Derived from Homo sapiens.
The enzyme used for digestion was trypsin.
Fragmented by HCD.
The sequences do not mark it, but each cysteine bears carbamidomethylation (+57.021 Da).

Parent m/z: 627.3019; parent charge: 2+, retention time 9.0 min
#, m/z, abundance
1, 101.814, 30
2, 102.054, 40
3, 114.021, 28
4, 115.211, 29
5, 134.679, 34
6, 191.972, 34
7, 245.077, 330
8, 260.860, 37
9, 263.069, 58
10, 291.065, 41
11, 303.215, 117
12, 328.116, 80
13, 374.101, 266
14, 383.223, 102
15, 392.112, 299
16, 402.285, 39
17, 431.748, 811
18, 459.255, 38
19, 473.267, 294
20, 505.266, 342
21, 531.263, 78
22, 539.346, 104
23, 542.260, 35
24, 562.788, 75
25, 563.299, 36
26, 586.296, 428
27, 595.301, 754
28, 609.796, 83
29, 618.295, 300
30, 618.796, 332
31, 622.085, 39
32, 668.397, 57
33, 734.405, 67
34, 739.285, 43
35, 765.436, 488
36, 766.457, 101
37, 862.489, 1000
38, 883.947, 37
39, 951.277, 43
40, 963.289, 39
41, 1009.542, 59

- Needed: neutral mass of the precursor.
  Evaluating 2 × (m/z − 1.00728) gives 1252.589 Da.

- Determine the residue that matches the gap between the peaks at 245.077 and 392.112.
  The observed gap, 147.035, agrees with the residue mass of methionine (M) with oxidation, 147.035.

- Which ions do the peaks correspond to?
  303.22: y2 +RK
402.29: y3 +V
539.35: y4 +H
668.40: y5 +E
765.44: y6 +P
383.22: y6++
862.49: y7 +P
431.75: y7++
1009.54: y8 +M[Oxidation]
505.27: y8++
562.79: y9++ +D
245.08: b2 +ED
392.11: b3 +M[Oxidation]
473.27: y8-CH4SO++
328.12: b3-CH4SO
374.10: b3-H2O
102.05: a1
595.30: precursor-CH4SO++
618.30: precursor-H2O++
618.80: precursor-NH3++
263.07: int(DM[Oxidation])

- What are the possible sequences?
  1. EDM[Oxidation]PPEHVRK - 0.99